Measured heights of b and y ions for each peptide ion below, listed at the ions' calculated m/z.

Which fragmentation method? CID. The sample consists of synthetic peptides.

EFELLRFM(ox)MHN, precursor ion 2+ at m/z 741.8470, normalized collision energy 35
270.120 8 y2
401.160 6 y3
406.161 4 b3
519.245 4 b4
539.270 6 y8^2
548.196 4 y4
603.792 12 y9^2
607.291 10 b9^2
632.329 6 b5
675.820 100 b10^2
677.326 38 y10^2
695.264 8 y5
788.430 12 b6
851.365 15 y6
935.499 6 b7
964.449 8 y7
1077.533 4 y8
1082.534 15 b8
1213.574 27 b9

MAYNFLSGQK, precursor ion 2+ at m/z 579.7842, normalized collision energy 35
203.085 20 b2
275.171 1 y2
332.193 17 y3
366.148 19 b3
419.225 52 y4
478.745 45 y8^2
480.191 16 b4
514.264 7 y9^2
532.309 36 y5
627.260 15 b5
679.377 36 y6
740.344 20 b6
793.420 49 y7
827.376 6 b7
884.397 2 b8
956.484 100 y8
1012.456 16 b9
1027.521 24 y9

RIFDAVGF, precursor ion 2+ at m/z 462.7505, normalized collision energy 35
166.086 21 y1
223.108 63 y2
322.176 5 y3
351.700 2 b6^2
380.211 8 b7^2
417.261 2 b3
508.240 1 y5
532.288 1 b4
603.325 9 b5
702.393 100 b6
759.415 37 b7

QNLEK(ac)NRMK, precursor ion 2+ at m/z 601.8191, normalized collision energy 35
243.109 25 b2
274.652 3 y4^2
278.153 10 y2
328.174 6 b5^2
356.193 17 b3
359.705 13 y5^2
385.196 3 b6^2
424.226 10 y6^2
434.254 10 y3
463.246 10 b7^2
480.768 27 y7^2
485.235 13 b4
528.766 100 b8^2
537.790 33 y8^2
548.297 41 y4
655.341 4 b5
718.403 57 y5
769.384 6 b6
847.445 58 y6
925.485 10 b7
960.530 62 y7
1056.526 40 b8
1074.572 41 y8

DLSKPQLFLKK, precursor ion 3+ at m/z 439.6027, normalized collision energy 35
229.118 5 b2
388.292 1 y3
501.329 1 y8^2
535.360 5 y4
544.845 100 y9^2
873.556 2 y7

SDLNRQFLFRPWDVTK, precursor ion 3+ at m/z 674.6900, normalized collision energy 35
248.160 3 y2
347.229 8 y3
639.341 5 b10^2
648.335 1 y5
654.859 1 y10^2
745.388 3 y6
780.907 2 b12^2
838.421 100 b13^2
887.955 29 b14^2
938.479 31 b15^2
974.505 1 b8

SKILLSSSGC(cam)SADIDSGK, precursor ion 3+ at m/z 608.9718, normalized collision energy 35
204.134 4 y2
216.134 8 b2
260.142 2 y5^2
278.197 2 b5^2
291.166 12 y3
317.656 4 y6^2
329.218 12 b3
353.174 8 y7^2
365.229 6 b7^2
396.690 19 y8^2
406.193 27 y4
408.745 6 b8^2
437.256 6 b9^2
442.302 35 b4
476.706 21 y9^2
505.216 13 y10^2
517.271 23 b10^2
519.277 25 y5
548.732 33 y11^2
555.386 100 b5
560.787 19 b11^2
592.248 87 y12^2
596.306 21 b12^2
634.304 83 y6
635.764 48 y13^2
642.419 33 b6
653.819 15 b13^2
692.306 69 y14^2
705.341 54 y7
710.361 13 b14^2
729.451 15 b7
748.849 13 y15^2
767.875 15 b15^2
792.373 83 y8
805.391 27 y16^2
811.391 10 b16^2
816.483 15 b8
839.901 12 b17^2
869.438 4 y17^2
873.504 12 b9
952.404 13 y9
1009.425 10 y10
1033.535 10 b10
1096.458 4 y11
1120.567 4 b11

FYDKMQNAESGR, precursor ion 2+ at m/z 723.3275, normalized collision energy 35
232.140 2 y2
311.139 6 b2
319.172 15 y3
407.184 3 b6^2
426.166 14 b3
448.215 13 y4
510.748 33 y9^2
519.252 17 y5
554.261 13 b4
568.262 52 y10^2
633.295 38 y6
649.793 25 y11^2
685.301 27 b5
761.354 58 y7
813.360 13 b6
892.394 100 y8
927.403 5 b7
998.440 5 b8
1020.489 12 y9
1127.483 12 b9
1135.516 22 y10
1214.515 3 b10
1271.536 2 b11